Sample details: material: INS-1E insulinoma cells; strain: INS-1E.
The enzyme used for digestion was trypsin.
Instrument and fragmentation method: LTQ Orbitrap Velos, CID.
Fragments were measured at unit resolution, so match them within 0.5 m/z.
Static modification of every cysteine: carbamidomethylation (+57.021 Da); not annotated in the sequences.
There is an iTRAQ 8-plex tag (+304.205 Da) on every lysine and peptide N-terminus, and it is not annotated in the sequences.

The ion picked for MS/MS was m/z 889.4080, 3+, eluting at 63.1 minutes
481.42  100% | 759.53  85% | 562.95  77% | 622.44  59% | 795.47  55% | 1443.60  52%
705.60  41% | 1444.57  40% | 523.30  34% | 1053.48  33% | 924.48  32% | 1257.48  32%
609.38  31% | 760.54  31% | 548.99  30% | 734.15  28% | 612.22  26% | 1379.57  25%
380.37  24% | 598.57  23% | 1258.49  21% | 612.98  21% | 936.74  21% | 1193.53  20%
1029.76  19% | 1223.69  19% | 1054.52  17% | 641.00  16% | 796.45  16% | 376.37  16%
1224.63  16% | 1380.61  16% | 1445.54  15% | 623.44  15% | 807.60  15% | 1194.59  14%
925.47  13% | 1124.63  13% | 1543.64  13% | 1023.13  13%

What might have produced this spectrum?
AFVHW[+15.9949]YVGEGM[+15.9949]EEGEFSEAR (85%); or none of these (15%)

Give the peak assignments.
609.38,y5
795.47,y7
924.48,y8
1053.48,y9
1257.48,y11
1443.60,y13
1023.13,y17^2
376.37,b1
523.30,b2
622.44,b3
759.53,b4
380.37,b4^2
481.42,b5^2
1124.63,b6
562.95,b6^2
1223.69,b7
641.00,b8^2
705.60,b9^2
734.15,b10^2
807.60,b11^2
936.74,b13^2
1029.76,b15^2
623.44,b3+i
760.54,b4+i
796.45,y7+i
925.47,y8+i
1054.52,y9+i
1224.63,b7+i
1258.49,y11+i
1444.57,y13+i